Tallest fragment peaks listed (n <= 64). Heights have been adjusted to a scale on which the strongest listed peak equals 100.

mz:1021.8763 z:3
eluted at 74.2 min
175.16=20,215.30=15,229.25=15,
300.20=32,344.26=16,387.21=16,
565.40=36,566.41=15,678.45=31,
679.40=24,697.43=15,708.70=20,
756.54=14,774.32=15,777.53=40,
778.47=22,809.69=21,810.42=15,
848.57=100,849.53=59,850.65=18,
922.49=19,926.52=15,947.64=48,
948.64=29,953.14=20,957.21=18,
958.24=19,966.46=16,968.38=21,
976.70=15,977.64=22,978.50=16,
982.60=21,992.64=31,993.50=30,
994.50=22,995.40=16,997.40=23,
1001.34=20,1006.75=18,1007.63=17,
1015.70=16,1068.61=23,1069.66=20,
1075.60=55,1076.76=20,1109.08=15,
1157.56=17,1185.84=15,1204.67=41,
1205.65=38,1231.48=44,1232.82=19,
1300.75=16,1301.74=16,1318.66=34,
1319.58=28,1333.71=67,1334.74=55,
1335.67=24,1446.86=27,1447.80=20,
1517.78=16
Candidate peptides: {"LTELLK(cam)QGQYSPMAIEEQVAVIYAGVR": "fair, 70%", "none of these": "speculative, 30%"}
Precursor neutral mass: 3062.607 Da
Peak labels:
175.16=20 [y(1)],215.30=15 [b(2)],229.25=15 [unknown],
300.20=32 [unknown],344.26=16 [b(3)],387.21=16 [unknown],
565.40=36 [y(5)],566.41=15 [y(5) M+1],678.45=31 [y(6)],
679.40=24 [unknown],697.43=15 [unknown],708.70=20 [b(12)^2+],
756.54=14 [unknown],774.32=15 [b(13)^2+],777.53=40 [y(7)],
778.47=22 [y(7) M+1],809.69=21 [b(14)^2+],810.42=15 [unknown],
848.57=100 [y(8)],849.53=59 [y(8) M+1],850.65=18 [unknown],
922.49=19 [unknown],926.52=15 [unknown],947.64=48 [y(9)],
948.64=29 [y(9) M+1],953.14=20 [unknown],957.21=18 [unknown],
958.24=19 [unknown],966.46=16 [unknown],968.38=21 [unknown],
976.70=15 [unknown],977.64=22 [unknown],978.50=16 [unknown],
982.60=21 [unknown],992.64=31 [unknown],993.50=30 [unknown],
994.50=22 [unknown],995.40=16 [unknown],997.40=23 [unknown],
1001.34=20 [unknown],1006.75=18 [unknown],1007.63=17 [unknown],
1015.70=16 [unknown],1068.61=23 [b(9)],1069.66=20 [b(9) M+1],
1075.60=55 [y(10)],1076.76=20 [y(10) M+1],1109.08=15 [unknown],
1157.56=17 [unknown],1185.84=15 [unknown],1204.67=41 [y(11)],
1205.65=38 [y(11) M+1],1231.48=44 [unknown],1232.82=19 [unknown],
1300.75=16 [b(11)-H2O],1301.74=16 [unknown],1318.66=34 [b(11)],
1319.58=28 [b(11) M+1],1333.71=67 [y(12)],1334.74=55 [y(12) M+1],
1335.67=24 [unknown],1446.86=27 [y(13)],1447.80=20 [y(13) M+1],
1517.78=16 [y(14)]

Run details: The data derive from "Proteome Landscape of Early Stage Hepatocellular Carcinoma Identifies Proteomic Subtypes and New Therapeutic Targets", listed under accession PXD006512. Organism(s): Homo sapiens. Protein cleavage by trypsin. Mass spectrometer Orbitrap Fusion, fragmentation HCD. Expect fragment mass errors of up to 0.5 m/z.